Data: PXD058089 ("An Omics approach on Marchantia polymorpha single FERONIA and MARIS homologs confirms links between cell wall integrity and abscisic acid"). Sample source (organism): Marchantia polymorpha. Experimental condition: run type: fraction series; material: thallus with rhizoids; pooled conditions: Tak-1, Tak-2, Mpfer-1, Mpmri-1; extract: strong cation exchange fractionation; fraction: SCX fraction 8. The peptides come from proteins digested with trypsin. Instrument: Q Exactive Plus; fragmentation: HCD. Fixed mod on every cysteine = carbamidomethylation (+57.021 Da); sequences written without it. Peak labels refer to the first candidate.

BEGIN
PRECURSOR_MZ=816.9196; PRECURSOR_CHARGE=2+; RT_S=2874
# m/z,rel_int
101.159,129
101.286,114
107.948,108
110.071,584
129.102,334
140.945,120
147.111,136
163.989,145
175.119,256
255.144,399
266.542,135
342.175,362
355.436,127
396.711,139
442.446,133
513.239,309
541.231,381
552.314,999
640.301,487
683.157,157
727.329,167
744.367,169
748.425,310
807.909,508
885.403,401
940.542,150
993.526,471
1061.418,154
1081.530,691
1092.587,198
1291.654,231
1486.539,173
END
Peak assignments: 255.14 is y2, 342.18 is y3, 552.31 is y5, 748.43 is y7, 993.53 is y10, 1092.59 is y11, 541.23 is b5, 640.30 is b6, 727.33 is b7, 885.40 is b9, 1081.53 is b11, 1291.65 is b13, 513.24 is a5, 807.91 is precursor-H2O++, 110.07 is imm(H)
ID: STSQHVSSAPVPISHV, probability 90%
Calculated monoisotopic mass: 1631.8267 Da
Matched intensity: 71%
Cleavages seen: 7 of 15
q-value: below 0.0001
Source protein: Cationic amino acid transporter C-terminal domain-containing protein (MARPO_0083s0078, A0A2R6WJT5)
Species: Marchantia polymorpha
Precursor neutral mass: 1631.825 Da